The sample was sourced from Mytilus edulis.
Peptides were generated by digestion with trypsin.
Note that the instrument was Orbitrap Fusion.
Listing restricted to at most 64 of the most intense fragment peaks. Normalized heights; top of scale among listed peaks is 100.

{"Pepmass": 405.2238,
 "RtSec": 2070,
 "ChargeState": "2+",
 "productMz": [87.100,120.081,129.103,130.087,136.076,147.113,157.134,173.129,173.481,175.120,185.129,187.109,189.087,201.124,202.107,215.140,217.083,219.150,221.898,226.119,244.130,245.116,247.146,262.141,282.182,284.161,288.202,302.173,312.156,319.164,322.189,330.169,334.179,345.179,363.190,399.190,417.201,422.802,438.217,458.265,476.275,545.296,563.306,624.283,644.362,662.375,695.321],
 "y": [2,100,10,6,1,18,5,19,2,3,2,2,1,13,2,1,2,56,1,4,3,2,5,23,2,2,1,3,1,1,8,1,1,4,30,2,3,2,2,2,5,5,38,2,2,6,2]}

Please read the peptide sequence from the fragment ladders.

For precursor m/z 405.2238 and charge 2+: neutral mass 808.433 Da.

Take water plus a proton (19.018) as the start and read the y series from the C-terminus:
y1 147.113: +128.095 = K
y2 262.141: +115.028 = D
y3 363.190: +101.049 = T
y4 476.275: +113.085 = L/I
y5 563.306: +87.031 = S
y6 662.375: +99.069 = V
What is left from the last y ion to MH+: 147.07 = F

b ladder, starting at 1.007 for a proton, read from the N-terminus:
b2 247.146: +246.139 = a gap that fits F + V (order open)
b3 334.179: +87.033 = S

The match is FVSLTDK (calculated mass 808.433 Da). The masses do not tell L from I, so that choice is not read from the ladders.

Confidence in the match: confident, 99%
Assigned peaks: y1 +K = 147.113; y2 +D = 262.141; y3 +T = 363.190; y4 +L = 476.275; y5 +S = 563.306; y6 +V = 662.375; b2 +FV = 247.146; b3 +S = 334.179; y1-18 = 129.103; y1-17 = 130.087; y2-18 = 244.130; y2-17 = 245.116; y3-18 = 345.179; y4-18 = 458.265; y5-18 = 545.296; y6-18 = 644.362; a2 = 219.150; SL-28 internal = 173.129; VS internal = 187.109; TD-28 internal = 189.087; SL internal = 201.124; LT internal = 215.140; TD internal = 217.083; SLT-18 internal = 284.161; SLT internal = 302.173; LTD-18 internal = 312.156; LTD internal = 330.169; SLTD internal = 417.201; immonium F = 120.081